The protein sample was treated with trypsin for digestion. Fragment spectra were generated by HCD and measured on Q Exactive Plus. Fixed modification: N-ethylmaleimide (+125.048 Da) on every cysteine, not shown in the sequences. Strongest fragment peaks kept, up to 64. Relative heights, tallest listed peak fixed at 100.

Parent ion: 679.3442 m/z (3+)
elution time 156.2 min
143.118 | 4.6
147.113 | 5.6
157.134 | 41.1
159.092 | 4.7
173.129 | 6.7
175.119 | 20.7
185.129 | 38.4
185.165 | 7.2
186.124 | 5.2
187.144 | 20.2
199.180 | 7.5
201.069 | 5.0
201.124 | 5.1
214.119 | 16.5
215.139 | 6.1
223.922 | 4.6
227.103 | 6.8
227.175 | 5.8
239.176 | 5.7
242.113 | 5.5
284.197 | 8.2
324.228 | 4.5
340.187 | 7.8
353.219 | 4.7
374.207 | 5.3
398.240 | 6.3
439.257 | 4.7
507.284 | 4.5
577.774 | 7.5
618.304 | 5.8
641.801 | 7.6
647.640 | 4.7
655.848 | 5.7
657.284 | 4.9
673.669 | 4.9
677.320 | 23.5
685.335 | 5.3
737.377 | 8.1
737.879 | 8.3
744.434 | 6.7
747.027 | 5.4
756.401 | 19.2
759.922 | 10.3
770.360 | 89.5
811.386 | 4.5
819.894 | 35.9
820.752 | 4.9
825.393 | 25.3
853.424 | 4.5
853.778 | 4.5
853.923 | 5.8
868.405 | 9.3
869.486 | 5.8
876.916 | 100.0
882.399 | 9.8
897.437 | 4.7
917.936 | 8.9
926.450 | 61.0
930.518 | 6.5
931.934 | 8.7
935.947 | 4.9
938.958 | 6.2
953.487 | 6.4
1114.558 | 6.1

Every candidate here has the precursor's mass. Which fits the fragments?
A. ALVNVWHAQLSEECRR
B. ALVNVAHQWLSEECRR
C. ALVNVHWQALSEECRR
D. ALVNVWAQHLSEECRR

D

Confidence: secure
Interpreted peaks: 157.134 -> a2; 159.092 -> W immonium; 173.129 -> internal LS-CO; 175.119 -> y1; 185.129 -> b2; 186.124 -> internal VN-CO; 201.124 -> internal LS; 214.119 -> internal VN; 284.197 -> b3; 398.240 -> b4; 577.774 -> y8^2; 641.801 -> y9^2; 673.669 -> precursor-NH3^3; 677.320 -> y10^2; 770.360 -> y11^2; 811.386 -> y12-NH3^2; 819.894 -> y12^2; 868.405 -> y13-NH3^2; 876.916 -> y13^2; 917.936 -> y14-NH3^2; 926.450 -> y14^2